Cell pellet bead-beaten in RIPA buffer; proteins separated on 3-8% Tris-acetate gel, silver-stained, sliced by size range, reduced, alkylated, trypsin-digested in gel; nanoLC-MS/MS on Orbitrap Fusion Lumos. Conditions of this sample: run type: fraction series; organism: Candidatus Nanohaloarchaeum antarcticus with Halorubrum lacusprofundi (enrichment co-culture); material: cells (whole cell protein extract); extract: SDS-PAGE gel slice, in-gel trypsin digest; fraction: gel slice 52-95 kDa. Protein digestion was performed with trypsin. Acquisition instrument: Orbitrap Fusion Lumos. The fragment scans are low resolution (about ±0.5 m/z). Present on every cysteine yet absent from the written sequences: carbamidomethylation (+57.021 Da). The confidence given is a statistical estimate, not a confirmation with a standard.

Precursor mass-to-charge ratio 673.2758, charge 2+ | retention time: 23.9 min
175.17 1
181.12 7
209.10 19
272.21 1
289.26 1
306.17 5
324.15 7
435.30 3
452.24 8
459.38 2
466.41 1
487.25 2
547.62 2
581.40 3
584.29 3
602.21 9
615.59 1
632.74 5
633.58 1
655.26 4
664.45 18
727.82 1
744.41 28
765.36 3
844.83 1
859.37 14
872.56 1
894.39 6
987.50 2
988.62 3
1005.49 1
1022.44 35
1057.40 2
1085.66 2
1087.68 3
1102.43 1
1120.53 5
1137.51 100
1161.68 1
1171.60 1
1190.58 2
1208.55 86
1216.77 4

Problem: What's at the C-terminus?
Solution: Arginine (R)

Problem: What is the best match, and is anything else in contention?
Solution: HADYDYEYGGR
Chance of being right: 99%

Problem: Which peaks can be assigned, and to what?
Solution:
1137.51	y9
1208.55	y10
1022.44	y8
744.41	y6
209.10	b2
664.45	precursor-18(2+)
859.37	y7
602.21	b5
452.24	y4
181.12	a2
324.15	b3
894.39	b7
1120.53	y9-17
306.17	b3-18
581.40	y5
765.36	b6
435.30	y4-17
584.29	b5-18
487.25	b4
1190.58	y10-18
1057.40	b8
175.17	y1
289.26	y3

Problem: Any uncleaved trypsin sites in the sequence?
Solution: Missed sites: 0.